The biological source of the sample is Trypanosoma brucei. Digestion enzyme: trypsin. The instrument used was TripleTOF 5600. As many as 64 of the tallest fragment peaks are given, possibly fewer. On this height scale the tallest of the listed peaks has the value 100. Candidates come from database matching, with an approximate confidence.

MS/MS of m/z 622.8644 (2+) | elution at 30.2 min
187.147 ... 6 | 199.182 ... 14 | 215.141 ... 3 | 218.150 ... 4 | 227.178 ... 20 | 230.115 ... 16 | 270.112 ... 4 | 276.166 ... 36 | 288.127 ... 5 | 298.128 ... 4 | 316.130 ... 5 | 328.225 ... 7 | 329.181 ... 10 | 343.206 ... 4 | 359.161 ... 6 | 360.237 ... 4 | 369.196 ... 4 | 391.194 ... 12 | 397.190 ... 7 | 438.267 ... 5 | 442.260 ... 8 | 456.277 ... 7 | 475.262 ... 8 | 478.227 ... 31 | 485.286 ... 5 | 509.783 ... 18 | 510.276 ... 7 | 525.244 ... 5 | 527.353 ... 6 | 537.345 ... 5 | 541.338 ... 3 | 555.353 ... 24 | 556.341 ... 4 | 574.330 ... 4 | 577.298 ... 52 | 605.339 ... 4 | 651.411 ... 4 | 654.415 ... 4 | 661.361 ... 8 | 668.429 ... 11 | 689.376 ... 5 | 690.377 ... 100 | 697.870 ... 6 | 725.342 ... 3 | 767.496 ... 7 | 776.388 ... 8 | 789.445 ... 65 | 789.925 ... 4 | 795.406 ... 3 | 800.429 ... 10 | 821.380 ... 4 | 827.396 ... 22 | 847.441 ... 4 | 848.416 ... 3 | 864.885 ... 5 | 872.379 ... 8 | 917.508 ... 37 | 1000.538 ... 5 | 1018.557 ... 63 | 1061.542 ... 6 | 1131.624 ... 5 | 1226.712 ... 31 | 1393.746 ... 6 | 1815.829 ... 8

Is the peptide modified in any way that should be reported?
No reportable modification.

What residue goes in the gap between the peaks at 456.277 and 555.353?
Delta = 99.076; match: valine (V) (residue mass 99.068).

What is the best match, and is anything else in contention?
LLTQVIVSDTR
Match confidence: very high

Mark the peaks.
187.147 (int LT-CO), 199.182 (a2), 215.141 (int LT), 227.178 (b2), 230.115 (int TQ), 276.166 (y2), 328.225 (b3), 329.181 (int TQV), 391.194 (y3), 438.267 (b4-H2O), 442.260 (int LTQV), 456.277 (b4), 478.227 (y4), 509.783 (y9++), 510.276 (y9++ isotope), 527.353 (a5), 537.345 (b5-H2O), 555.353 (b5), 577.298 (y5), 651.411 (b6-NH3), 668.429 (b6), 690.377 (y6), 767.496 (b7), 789.445 (y7), 917.508 (y8), 1000.538 (y9-H2O), 1018.557 (y9), 1131.624 (y10)

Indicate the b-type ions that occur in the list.
b2, b3, b4, b5, b6 and b7.

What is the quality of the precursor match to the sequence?
Compared with the calculated m/z (622.8641), the error amounts to +0.5 ppm.

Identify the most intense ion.
The m/z 690.377 peak is y6, meaning the last 6 residues (IVSDTR), charge 1+.